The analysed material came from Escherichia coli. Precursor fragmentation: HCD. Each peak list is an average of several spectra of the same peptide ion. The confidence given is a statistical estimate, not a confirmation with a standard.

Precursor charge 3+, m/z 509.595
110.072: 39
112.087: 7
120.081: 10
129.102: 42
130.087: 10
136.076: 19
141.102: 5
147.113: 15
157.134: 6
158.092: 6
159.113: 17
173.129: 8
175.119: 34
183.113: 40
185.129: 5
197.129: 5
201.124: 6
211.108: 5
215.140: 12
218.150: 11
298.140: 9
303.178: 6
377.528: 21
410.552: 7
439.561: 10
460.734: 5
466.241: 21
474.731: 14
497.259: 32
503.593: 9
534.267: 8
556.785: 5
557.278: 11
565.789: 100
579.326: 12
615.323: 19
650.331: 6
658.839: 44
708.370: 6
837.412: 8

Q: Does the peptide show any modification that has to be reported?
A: Yes. Modification entry: cyclisation to pyroglutamate on E1.

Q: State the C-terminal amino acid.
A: Arginine, i.e. R.

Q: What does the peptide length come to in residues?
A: The peptide has 12 residues.

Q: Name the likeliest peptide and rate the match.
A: E(pyro)VSVHREEIYQR, 99%

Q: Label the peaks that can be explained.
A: {"y(8)^2": 565.789, "y(10)^2": 658.839, "a(2)": 183.113, "imm. H": 110.072, "y(1)": 175.119, "y(7)^2": 497.259, "y(3)": 466.241, "imm. Y": 136.076, "y(9)^2": 615.323, "b(8)^2": 474.731, "y(4)": 579.326, "y(8)-17^2": 557.278, "y(10)^3": 439.561, "parent-18^3": 503.593, "b(3)": 298.140, "b(5)": 534.267, "y(6)": 837.412, "imm. R-17": 112.087, "y(9)^3": 410.552, "y(5)": 708.370, "y(10)-17^2": 650.331, "y(2)": 303.178, "y(1)-17": 158.092, "b(2)": 211.108, "y(8)-18^2": 556.785}